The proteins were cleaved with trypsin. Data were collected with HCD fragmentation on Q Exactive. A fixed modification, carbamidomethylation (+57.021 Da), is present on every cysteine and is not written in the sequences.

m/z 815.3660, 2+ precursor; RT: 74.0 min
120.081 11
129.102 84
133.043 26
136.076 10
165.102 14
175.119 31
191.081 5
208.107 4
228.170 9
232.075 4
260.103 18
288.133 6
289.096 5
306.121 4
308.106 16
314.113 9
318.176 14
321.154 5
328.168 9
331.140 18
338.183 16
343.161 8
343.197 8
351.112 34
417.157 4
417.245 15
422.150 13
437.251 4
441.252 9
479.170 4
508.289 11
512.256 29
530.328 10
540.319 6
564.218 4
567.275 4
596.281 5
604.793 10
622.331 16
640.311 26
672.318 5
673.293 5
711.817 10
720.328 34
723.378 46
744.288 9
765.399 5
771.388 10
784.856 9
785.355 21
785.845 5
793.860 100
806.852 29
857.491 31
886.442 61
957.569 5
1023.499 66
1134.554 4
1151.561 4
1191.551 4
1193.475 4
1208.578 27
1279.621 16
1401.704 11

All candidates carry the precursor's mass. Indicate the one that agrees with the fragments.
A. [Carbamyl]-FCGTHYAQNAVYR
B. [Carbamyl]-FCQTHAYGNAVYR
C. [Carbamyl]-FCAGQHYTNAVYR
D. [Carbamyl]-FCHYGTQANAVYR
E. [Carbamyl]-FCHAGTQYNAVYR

C; [Carbamyl]-FCAGQHYTNAVYR.

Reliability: highly likely
Marked peaks: 120.081 [Imm-F]; 133.043 [Imm-C(cam)]; 136.076 [Imm-Y]; 175.119 [y1]; 191.081 [b1]; 232.075 [internal-CA]; 289.096 [internal-CAG]; 321.154 [y2-NH3]; 338.183 [y2]; 351.112 [b2]; 417.157 [internal-CAGQ]; 422.150 [b3]; 437.251 [y3]; 479.170 [b4]; 508.289 [y4]; 512.256 [y8^2]; 567.275 [y9-H2O^2]; 596.281 [y10-NH3^2]; 604.793 [y10^2]; 622.331 [y5]; 640.311 [y11^2]; 711.817 [y12-NH3^2]; 720.328 [y12^2]; 723.378 [y6]; 744.288 [b6]; 806.852 [prec-NH3^2]; 886.442 [y7]; 1023.499 [y8]; 1151.561 [y9]; 1191.551 [y10-NH3]; 1193.475 [b10]; 1208.578 [y10]; 1279.621 [y11]